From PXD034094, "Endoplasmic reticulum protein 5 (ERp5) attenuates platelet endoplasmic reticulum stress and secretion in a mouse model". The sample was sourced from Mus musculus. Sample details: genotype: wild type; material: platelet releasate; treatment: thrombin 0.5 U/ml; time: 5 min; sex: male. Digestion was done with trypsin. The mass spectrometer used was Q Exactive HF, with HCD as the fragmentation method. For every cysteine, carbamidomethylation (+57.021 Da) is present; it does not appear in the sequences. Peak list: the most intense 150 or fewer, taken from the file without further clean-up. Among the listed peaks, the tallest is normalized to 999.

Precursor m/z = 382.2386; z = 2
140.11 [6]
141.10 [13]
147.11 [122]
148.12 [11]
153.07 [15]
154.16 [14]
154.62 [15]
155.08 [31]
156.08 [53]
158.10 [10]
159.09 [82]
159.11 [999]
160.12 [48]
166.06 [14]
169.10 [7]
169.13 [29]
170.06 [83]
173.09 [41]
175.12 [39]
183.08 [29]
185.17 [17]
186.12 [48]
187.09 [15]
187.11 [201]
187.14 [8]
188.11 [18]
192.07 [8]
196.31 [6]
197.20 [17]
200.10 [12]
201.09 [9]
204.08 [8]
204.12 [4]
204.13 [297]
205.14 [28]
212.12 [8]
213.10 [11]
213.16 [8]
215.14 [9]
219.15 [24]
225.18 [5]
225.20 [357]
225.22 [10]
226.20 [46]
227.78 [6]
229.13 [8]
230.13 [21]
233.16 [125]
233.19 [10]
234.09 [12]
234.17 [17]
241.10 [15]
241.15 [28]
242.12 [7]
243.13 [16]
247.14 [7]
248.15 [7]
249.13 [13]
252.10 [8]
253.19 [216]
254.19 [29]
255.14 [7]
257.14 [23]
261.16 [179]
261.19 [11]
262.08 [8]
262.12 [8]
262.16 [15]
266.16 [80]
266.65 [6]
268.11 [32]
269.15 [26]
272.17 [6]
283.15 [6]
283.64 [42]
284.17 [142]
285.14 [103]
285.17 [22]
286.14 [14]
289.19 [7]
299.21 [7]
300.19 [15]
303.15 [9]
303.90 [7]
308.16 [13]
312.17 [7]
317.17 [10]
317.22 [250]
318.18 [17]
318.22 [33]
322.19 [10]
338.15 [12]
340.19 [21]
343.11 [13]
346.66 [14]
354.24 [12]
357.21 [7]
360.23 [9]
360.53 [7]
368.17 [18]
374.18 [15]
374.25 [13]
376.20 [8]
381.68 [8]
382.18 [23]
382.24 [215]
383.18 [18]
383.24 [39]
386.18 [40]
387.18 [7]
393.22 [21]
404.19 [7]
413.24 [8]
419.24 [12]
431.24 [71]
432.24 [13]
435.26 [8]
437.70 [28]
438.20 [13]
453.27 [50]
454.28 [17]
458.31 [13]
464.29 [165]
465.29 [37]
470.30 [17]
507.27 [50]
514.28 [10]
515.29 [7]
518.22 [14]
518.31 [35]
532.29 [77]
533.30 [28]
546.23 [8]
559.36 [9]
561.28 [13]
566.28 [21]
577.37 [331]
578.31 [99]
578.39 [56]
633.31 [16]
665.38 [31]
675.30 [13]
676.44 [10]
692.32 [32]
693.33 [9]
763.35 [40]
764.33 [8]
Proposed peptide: SVLFLGK
ID confidence: highly likely, 95%
Next best: none in contention
Monoisotopic mass: 762.4640 Da | Precursor error: -1.7 ppm | Explained intensity: 47% | Backbone bonds with an ion: 6 of 6 | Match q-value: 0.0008 | Observed mass: 762.463 Da | Order taken from the database: none
Interpreted peaks: 147.11 y_1, 204.13 y_2, 317.22 y_3, 464.29 y_4, 577.37 y_5, 289.19 y_5 2+, 676.44 y_6, 187.11 b_2, 300.19 b_3, 186.12 y_2-H2O, 299.21 y_3-H2O, 169.10 b_2-H2O, 159.11 a_2, 185.17 internal VL-CO, 213.16 internal VL, 233.16 internal LF-CO, 261.16 internal LF, 318.18 internal FLG, 374.25 internal LFL, 148.12 y_1 isotope, 160.12 a_2 isotope, 188.11 b_2 isotope, 205.14 y_2 isotope, 234.17 internal LF-CO isotope, 318.22 y_3 isotope, 465.29 y_4 isotope